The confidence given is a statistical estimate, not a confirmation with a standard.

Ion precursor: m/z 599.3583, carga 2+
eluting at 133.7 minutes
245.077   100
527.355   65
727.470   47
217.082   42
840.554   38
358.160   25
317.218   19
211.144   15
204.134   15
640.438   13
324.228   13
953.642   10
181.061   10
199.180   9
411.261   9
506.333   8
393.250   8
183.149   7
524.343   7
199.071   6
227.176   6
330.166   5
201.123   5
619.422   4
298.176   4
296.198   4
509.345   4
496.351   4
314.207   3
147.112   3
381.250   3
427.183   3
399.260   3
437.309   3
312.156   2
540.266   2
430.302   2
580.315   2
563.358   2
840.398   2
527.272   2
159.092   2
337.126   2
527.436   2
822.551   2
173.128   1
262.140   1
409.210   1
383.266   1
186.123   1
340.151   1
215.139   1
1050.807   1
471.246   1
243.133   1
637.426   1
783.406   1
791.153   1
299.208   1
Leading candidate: DEILSLPLLGK
Certainty: confident
Calculated mass: 1196.7016 Da
Mass error: +0.3 ppm
Intensity explained: 86%
Cleavages seen: 9 of 10
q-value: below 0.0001
Protein match: LexA repressor (lexA, Q6MHM9)
Precursor neutral mass: 1196.702 Da
Order taken from the database: D1-E2
What each peak is:
y1: 147.112
int(LS-CO): 173.128
int(LP-CO): 183.149
y2-H2O: 186.123
int(IL-CO): 199.180
int(LS): 201.123
y2: 204.134
int(LP): 211.144
int(EI-CO): 215.139
a2: 217.082
int(IL): 227.176
int(EI): 243.133
b2: 245.077
int(ILS-H2O): 296.198
int(SLP): 298.176
y3-H2O: 299.208
int(ILS): 314.207
y3: 317.218
int(LPL): 324.228
a3: 330.166
b3-H2O: 340.151
b3: 358.160
int(PLLG): 381.250
int(LSLP): 411.261
y4: 430.302
int(LPLL): 437.309
b4: 471.246
y5: 527.355
b5-H2O: 540.266
y6: 640.438
y7: 727.470
y8-H2O: 822.551
y8: 840.554
y9: 953.642

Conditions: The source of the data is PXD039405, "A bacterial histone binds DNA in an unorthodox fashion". Conditions of this sample: organism: Bdellovibrio bacteriovorus; material: cells; extract: whole cell extract; method: Q Exactive, HCD, 120 min gradient. The proteins were cleaved with trypsin. Ions fragmented via HCD.